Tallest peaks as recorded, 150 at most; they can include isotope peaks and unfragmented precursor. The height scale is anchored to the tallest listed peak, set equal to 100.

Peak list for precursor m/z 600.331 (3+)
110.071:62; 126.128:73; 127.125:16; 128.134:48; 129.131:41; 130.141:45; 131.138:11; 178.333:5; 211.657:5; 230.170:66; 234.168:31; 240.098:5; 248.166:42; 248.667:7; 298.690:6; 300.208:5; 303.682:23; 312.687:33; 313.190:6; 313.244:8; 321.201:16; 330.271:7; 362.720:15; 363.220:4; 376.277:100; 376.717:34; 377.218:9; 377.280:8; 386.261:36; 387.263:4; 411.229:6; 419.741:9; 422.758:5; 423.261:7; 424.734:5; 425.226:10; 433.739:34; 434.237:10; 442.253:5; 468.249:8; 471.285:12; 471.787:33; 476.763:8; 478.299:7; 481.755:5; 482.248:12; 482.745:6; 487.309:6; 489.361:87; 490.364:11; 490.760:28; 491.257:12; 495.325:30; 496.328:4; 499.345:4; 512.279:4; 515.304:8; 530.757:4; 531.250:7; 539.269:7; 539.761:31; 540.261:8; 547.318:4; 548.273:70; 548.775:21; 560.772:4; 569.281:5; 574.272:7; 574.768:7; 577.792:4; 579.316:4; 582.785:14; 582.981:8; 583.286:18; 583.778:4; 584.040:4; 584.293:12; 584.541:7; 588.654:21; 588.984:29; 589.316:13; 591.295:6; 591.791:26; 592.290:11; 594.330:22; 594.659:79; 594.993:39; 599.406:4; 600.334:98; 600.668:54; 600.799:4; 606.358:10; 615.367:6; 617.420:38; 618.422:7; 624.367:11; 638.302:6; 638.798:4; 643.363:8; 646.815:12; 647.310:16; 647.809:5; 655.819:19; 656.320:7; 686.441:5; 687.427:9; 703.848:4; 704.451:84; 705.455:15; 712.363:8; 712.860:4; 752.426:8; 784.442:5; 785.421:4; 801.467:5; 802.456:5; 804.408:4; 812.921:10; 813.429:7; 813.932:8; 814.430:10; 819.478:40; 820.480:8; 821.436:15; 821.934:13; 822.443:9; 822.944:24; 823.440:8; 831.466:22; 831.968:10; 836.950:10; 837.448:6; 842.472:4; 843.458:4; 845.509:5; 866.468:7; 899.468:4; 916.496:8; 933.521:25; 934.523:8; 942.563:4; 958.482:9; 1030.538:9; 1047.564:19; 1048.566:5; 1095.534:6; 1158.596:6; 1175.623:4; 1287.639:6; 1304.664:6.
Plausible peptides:
* HK(tmt)EQNNDSQLK(tmt) [0.99]
Modified residues: a TMT 6/10/11-plex tag on K2 and a TMT 6/10/11-plex tag on K11
Formula: C70[13C]8H129N21[15N]2O25
Monoisotopic mass: 1797.9739 Da
Matched intensity: 76%
From protein: Structural maintenance of chromosomes protein 2 (SMC2, O95347)
Position in protein: 899-909
Organism: Homo sapiens
Neutral mass: 1797.971 Da
Labelled peaks: 376.277 = y1; 489.361 = y2; 617.420 = y3; 704.451 = y4; 819.478 = y5; 933.521 = y6; 1047.564 = y7; 1175.623 = y8; 1304.664 = y9; 831.466 = y10++; 495.325 = b2; 248.166 = b2++; 624.367 = b3; 312.687 = b3++; 752.426 = b4; 376.717 = b4++; 866.468 = b5; 433.739 = b5++; 490.760 = b6++; 1095.534 = b7; 548.273 = b7++; 591.791 = b8++; 655.819 = b9++; 712.363 = b10++; 599.406 = y3-H2O; 686.441 = y4-H2O; 687.427 = y4-NH3; 801.467 = y5-H2O; 802.456 = y5-NH3; 916.496 = y6-NH3; 1030.538 = y7-NH3; 1158.596 = y8-NH3; 579.316 = y8-H2O++; 1287.639 = y9-NH3; 478.299 = b2-NH3; 606.358 = b3-H2O; 303.682 = b3-H2O++; 424.734 = b5-H2O++; 425.226 = b5-NH3++; 481.755 = b6-H2O++; 482.248 = b6-NH3++; 539.269 = b7-H2O++; 539.761 = b7-NH3++; 582.785 = b8-H2O++; 646.815 = b9-H2O++; 647.310 = b9-NH3++; 703.848 = b10-NH3++; 594.330 = parent-H2O+++; 594.659 = parent-NH3+++; 600.334 = parent+++; 487.309 = int. K(tmt)E; 615.367 = int. K(tmt)EQ; 110.071 = H immonium; 230.170 = cleaved tag; 126.128 = reporter; 127.125 = reporter; 128.134 = reporter; 129.131 = reporter; 130.141 = reporter; 131.138 = reporter; 248.667 = b2++ isotope; 313.190 = b3++ isotope; 377.218 = b4++ isotope; 377.280 = y1 isotope; 434.237 = b5++ isotope; 490.364 = y2 isotope; 491.257 = b6++ isotope; 496.328 = b2 isotope; 540.261 = b7-NH3++ isotope; 548.775 = b7++ isotope; 583.286 = b8-H2O++ isotope; 592.290 = b8++ isotope; 594.993 = parent-NH3+++ isotope; 600.668 = parent+++ isotope; 618.422 = y3 isotope; 647.809 = b9-NH3++ isotope; 656.320 = b9++ isotope; 705.455 = y4 isotope; 712.860 = b10++ isotope; 820.480 = y5 isotope; 831.968 = y10++ isotope; 934.523 = y6 isotope; 1048.566 = y7 isotope

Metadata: Sample source (organism): Homo sapiens. Conditions of this sample: material: cultured cells. Protease for the digest: trypsin. MS2 spectra: HCD, acquired on Orbitrap Fusion Lumos.